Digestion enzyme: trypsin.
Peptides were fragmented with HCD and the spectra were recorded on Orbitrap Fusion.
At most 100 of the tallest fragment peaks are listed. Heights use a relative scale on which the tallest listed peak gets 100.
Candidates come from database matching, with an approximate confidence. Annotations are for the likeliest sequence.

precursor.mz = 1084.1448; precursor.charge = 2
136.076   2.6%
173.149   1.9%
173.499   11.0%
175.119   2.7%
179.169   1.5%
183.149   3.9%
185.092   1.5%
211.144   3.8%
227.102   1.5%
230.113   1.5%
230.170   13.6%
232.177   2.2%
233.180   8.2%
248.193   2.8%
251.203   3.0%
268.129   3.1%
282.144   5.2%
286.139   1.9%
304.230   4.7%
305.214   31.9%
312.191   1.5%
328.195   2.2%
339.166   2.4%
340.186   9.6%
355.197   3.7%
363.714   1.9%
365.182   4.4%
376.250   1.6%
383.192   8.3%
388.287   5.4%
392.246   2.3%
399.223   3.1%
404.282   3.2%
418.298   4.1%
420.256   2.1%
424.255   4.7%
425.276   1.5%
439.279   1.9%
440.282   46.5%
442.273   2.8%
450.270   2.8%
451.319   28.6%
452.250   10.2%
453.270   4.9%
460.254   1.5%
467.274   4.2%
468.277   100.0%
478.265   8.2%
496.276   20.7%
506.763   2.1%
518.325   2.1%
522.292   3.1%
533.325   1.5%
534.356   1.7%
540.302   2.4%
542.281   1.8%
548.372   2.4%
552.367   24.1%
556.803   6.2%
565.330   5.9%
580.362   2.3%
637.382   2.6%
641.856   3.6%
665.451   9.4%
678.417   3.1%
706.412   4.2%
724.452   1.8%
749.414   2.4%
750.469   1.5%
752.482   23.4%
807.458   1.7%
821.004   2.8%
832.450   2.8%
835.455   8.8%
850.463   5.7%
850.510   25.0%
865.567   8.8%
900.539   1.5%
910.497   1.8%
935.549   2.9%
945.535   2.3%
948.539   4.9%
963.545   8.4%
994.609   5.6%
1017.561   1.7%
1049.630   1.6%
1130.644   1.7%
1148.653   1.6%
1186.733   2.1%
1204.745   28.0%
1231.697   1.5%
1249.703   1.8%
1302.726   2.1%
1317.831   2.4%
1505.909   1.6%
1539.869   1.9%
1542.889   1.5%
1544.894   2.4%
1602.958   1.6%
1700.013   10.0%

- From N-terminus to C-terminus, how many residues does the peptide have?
  Residue count: 14.

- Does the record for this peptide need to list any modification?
  Yes, namely a TMTpro tag on the N-terminus and a TMTpro tag on K14.

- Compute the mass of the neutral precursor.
  The calculation (m/z − 1.00728) × 2 returns 2166.275 Da.

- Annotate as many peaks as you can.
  [(451.319, "y1"), (552.367, "y2"), (665.451, "y3"), (752.482, "y4"), (865.567, "y5"), (994.609, "y6"), (1204.745, "y8"), (1317.831, "y9"), (1505.909, "y11"), (1602.958, "y12"), (1700.013, "y13"), (850.510, "y13++"), (468.277, "b1"), (565.330, "b2"), (749.414, "b4"), (850.463, "b5"), (963.545, "b6"), (1302.726, "b9"), (534.356, "y2-H2O"), (1186.733, "y8-H2O"), (832.450, "b5-H2O"), (945.535, "b6-H2O"), (440.282, "a1"), (935.549, "a6"), (183.149, "int(LP-CO)"), (185.092, "int(PS)"), (211.144, "int(LP)"), (268.129, "int(PST-H2O)"), (282.144, "int(PPS)"), (286.139, "int(PST)"), (312.191, "int(TLP)"), (340.186, "int(PLE)"), (383.192, "int(PPST)"), (399.223, "int(PSTL)"), (425.276, "int(TLPL)"), (453.270, "int(LPLE)"), (496.276, "int(PPSTL)"), (540.302, "int(PLEIS)"), (136.076, "imm Y"), (305.214, "whole tag")]

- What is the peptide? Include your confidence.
  (tmtpro)-YPPSTLPLEISITK(tmtpro)
Confidence: very strong, 99%

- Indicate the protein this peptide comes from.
  Protocadherin Fat 2 (Fat2, O88277), residues 3529 to 3542 (shared; other genes: 1).

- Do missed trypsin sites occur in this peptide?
  No missed cleavages.

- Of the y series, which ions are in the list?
  y1, y2, y3, y4, y5, y6, y8, y9, y11, y12 and y13.

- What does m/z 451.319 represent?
  Peak m/z 451.319 -> y1: the last residue (K), charge 1+.